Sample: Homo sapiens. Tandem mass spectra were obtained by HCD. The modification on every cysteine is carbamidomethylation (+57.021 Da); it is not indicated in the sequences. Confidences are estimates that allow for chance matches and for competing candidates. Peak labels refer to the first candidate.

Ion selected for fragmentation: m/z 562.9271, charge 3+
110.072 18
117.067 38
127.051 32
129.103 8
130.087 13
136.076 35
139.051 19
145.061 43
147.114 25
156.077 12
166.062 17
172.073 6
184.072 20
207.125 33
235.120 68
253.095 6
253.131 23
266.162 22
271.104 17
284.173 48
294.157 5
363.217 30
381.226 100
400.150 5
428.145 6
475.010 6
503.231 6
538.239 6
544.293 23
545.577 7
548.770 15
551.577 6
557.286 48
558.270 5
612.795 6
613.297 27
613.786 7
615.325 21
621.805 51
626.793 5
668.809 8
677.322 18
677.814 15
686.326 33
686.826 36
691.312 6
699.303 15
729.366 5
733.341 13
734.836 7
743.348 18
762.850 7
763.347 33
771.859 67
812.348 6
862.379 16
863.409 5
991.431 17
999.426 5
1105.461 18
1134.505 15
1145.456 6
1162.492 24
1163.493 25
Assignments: H immonium 110.072, a2 117.067, b2-H2O 127.051, y1-H2O 129.103, y1-NH3 130.087, Y immonium 136.076, b2 145.061, y1 147.114, int GN 172.073, b3-H2O 184.072, int PH-CO 207.125, int PH 235.120, y2-H2O 266.162, y2 284.173, y3-H2O 363.217, y3 381.226, b5-NH3 428.145, y4 544.293, y9-NH3++ 548.770, y9++ 557.286, y10-H2O++ 612.795, y10-NH3++ 613.297, y5 615.325, y10++ 621.805, y11-H2O++ 677.322, y11-NH3++ 677.814, y11++ 686.326, y11++ isotope 686.826, y6 729.366, y12-NH3++ 734.836, y12++ 743.348, y13-H2O++ 762.850, y13-NH3++ 763.347, y13++ 771.859
Peptide: GSGNEENRNNAYPHK (0.99)
Modifications: none
Precursor mass error: +5.2 ppm
Bond coverage: 11 of 14
Source protein: NHL repeat-containing protein 2 (NHLRC2, Q8NBF2)
Taxon: Homo sapiens
Residues the ladder does not order: G1-S2, N7-N9